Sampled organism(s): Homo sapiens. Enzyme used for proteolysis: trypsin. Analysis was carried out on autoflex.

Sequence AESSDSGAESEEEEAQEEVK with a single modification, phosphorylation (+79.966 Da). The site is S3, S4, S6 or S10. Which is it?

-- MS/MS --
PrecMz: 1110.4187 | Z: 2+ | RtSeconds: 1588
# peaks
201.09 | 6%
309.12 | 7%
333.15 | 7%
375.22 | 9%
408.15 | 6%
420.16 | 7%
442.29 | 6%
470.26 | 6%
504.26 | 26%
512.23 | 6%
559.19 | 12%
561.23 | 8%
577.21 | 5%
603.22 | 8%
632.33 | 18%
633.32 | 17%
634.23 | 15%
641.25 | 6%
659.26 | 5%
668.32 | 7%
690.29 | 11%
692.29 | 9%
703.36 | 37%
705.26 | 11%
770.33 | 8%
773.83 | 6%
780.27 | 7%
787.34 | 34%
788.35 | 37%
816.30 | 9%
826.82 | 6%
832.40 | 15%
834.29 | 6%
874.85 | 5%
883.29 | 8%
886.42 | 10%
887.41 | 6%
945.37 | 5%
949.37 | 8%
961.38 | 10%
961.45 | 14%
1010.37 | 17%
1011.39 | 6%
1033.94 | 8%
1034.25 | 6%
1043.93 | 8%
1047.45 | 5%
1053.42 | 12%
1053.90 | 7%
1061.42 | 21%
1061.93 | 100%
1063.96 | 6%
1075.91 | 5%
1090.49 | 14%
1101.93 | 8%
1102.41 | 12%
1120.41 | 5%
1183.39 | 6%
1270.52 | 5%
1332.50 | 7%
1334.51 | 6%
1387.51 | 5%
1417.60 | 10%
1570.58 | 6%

The site turns out to be S10: AESSDSGAES(+79.97)EEEEAQEEVK. Ion(s) b6 at 577.21, b7 at 634.23 and b8 at 705.26: match for S10, no match for S6. b6 at 577.21, b7 at 634.23 and b8 at 705.26: consistent with S10, not with S4. S10, not S3, is consistent with b6 at 577.21, b7 at 634.23 and b8 at 705.26.

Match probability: 99%
Fragment annotation:
| m/z | ion |
|---|---|
| 703.36 | y6 |
| 504.26 | y4 |
| 1061.42 | parent-H3PO4++ |
| 632.33 | y5 |
| 1010.37 | y18++ |
| 832.40 | y7 |
| 634.23 | b7 |
| 961.45 | y8 |
| 1090.49 | y9 |
| 559.19 | b6-H2O |
| 705.26 | b8 |
| 1417.60 | y12-H3PO4 |
| 961.38 | y18-H3PO4++ |
| 375.22 | y3 |
| 816.30 | b9-H2O |
| 577.21 | b6 |